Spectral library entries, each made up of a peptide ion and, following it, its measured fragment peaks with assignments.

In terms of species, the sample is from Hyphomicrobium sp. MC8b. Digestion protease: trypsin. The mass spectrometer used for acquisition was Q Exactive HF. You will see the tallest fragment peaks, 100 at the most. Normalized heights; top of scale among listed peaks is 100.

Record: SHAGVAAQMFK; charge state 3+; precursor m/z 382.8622
84.045; I=20 (immonium Q-NH3)
84.081; I=57 (immonium K-NH3)
86.097; I=49
87.056; I=5
88.040; I=5
89.071; I=6
101.071; I=18 (immonium Q)
101.108; I=3 (immonium K)
104.053; I=10 (immonium M)
110.071; I=24 (immonium H)
112.087; I=5
115.086; I=11 (int. AA-CO)
120.081; I=100 (immonium F)
127.087; I=6
129.102; I=65 (y1-H2O)
130.066; I=3
130.086; I=39 (y1-NH3)
136.075; I=15
141.102; I=14
143.081; I=3 (int. AA)
143.118; I=4
147.113; I=60 (y1)
158.092; I=4
159.090; I=9
166.061; I=4
167.081; I=6
169.097; I=6
170.061; I=3
175.086; I=14
175.119; I=33
183.076; I=4
184.107; I=4
186.124; I=33
197.104; I=3 (a2)
200.103; I=21 (int. AQ)
201.123; I=36
208.071; I=10
209.103; I=4 (int. HA)
212.618; I=5
214.100; I=5
221.093; I=11
225.098; I=58 (b2)
232.112; I=3
242.096; I=11
251.121; I=15
260.198; I=4
271.141; I=4 (int. AAQ)
276.172; I=10 (y2-H2O)
278.124; I=6 (b3-H2O)
292.129; I=21
294.121; I=23
294.181; I=32 (y2)
296.135; I=23 (b3)
304.162; I=4
331.143; I=5 (int. AQM)
353.157; I=40 (b4)
355.281; I=3
388.255; I=14
424.229; I=15 (a5)
425.224; I=18 (y3)
432.220; I=13
434.214; I=4 (b5-H2O)
435.201; I=4
452.228; I=27 (b5)
453.225; I=4
523.260; I=17 (b6)
536.251; I=34 (y4-NH3)
551.317; I=11
618.304; I=12
624.319; I=4 (y5)
651.022; I=3
Certainty: very strong, 99%

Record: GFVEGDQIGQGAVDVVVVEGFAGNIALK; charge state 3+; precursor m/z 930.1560
197.129; I=11
199.144; I=15 (int. VV)
201.087; I=16
201.124; I=35 (int. VE-CO)
205.097; I=33 (b2)
213.158; I=11
215.102; I=12 (int. VD)
215.139; I=10
229.118; I=35 (int. VE)
243.107; I=14 (int. GQG)
245.095; I=30
260.196; I=16 (y2)
268.165; I=10
282.181; I=9
285.156; I=14 (int. GNI)
286.140; I=15 (int. VEG)
301.114; I=11 (int. GDQ)
304.165; I=17 (b3)
305.097; I=17
314.169; I=16 (int. VDV)
331.233; I=38 (y3)
339.162; I=11
356.194; I=11 (int. IGQG)
437.407; I=11
461.199; I=12
572.291; I=13
615.382; I=50 (y6)
673.348; I=11
686.417; I=36 (y7)
833.489; I=16 (y8)
846.391; I=34 (b8)
847.414; I=13
890.513; I=100 (y9)
900.454; I=13
964.435; I=11
1001.511; I=11
1019.550; I=49 (y10)
1031.480; I=14 (b10)
1039.578; I=28
1070.468; I=15
1103.534; I=15
1118.604; I=51 (y11)
1119.623; I=17
1125.542; I=13
1159.544; I=13 (b12)
1217.684; I=16 (y12)
1262.593; I=18
1297.612; I=12
1373.624; I=47 (b14)
1472.714; I=12 (b15)
Certainty: very strong, 99%

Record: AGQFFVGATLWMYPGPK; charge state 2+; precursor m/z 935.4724
129.066; I=10 (b2)
129.102; I=3 (y1-H2O)
146.092; I=5
147.112; I=2 (y1)
155.082; I=3 (int. PG)
159.092; I=3 (immonium W)
169.061; I=2
171.112; I=2
186.088; I=9 (int. GQ)
203.116; I=1
212.103; I=4
219.112; I=3
219.149; I=3 (int. FV-CO)
226.154; I=6 (y2-H2O)
228.134; I=1 (int. VGA)
229.129; I=4 (a3)
231.112; I=6
233.127; I=1
244.165; I=19 (y2)
247.144; I=3 (int. FV)
248.139; I=5 (int. QF-CO)
257.124; I=32 (b3)
267.117; I=2 (int. MY-CO)
267.148; I=13 (int. FF-CO)
270.146; I=2
276.134; I=5 (int. QF)
283.177; I=3 (y3-H2O)
288.135; I=4
293.162; I=3
295.111; I=1 (int. MY)
295.144; I=16 (int. FF)
300.170; I=2 (int. LW)
301.187; I=14 (y3)
304.166; I=1 (int. FVG)
311.172; I=6
318.127; I=1 (int. WM)
321.195; I=1
325.187; I=3
330.182; I=1
331.178; I=1
333.156; I=5 (int. GQF)
343.199; I=2 (int. GATL)
356.192; I=1
359.171; I=17
366.180; I=3
376.197; I=5 (a4)
380.230; I=5 (y4-H2O)
386.185; I=1 (b4-H2O)
387.162; I=2 (b4-NH3)
394.213; I=5 (int. FFV)
398.240; I=100 (y4)
401.218; I=3 (int. TLW)
404.192; I=11 (b4)
406.175; I=5
413.222; I=1
420.224; I=1
423.201; I=5 (int. QFF)
430.251; I=1
435.203; I=3
440.231; I=3
458.243; I=7
461.220; I=3
477.250; I=1
478.246; I=3
501.280; I=1
504.265; I=1
506.241; I=13
511.275; I=1
523.269; I=4 (a5)
529.278; I=2
534.244; I=4
536.836; I=1
543.291; I=6
551.265; I=5 (b5)
560.290; I=1
561.303; I=25 (y5)
605.306; I=3
628.341; I=1
642.307; I=2
647.312; I=1
650.328; I=1 (b6)
660.316; I=3
692.345; I=10 (y6)
778.380; I=1
805.369; I=2
823.390; I=1
878.424; I=13 (y7)
922.450; I=1
923.448; I=1
991.505; I=6 (y8)
1065.469; I=5
1092.554; I=8 (y9)
1163.596; I=5 (y10)
1165.571; I=1
1220.614; I=29 (y11)
1235.572; I=2
1236.597; I=1
1319.681; I=12 (y12)
1466.760; I=6 (y13)
1467.741; I=4
Certainty: very strong, 99%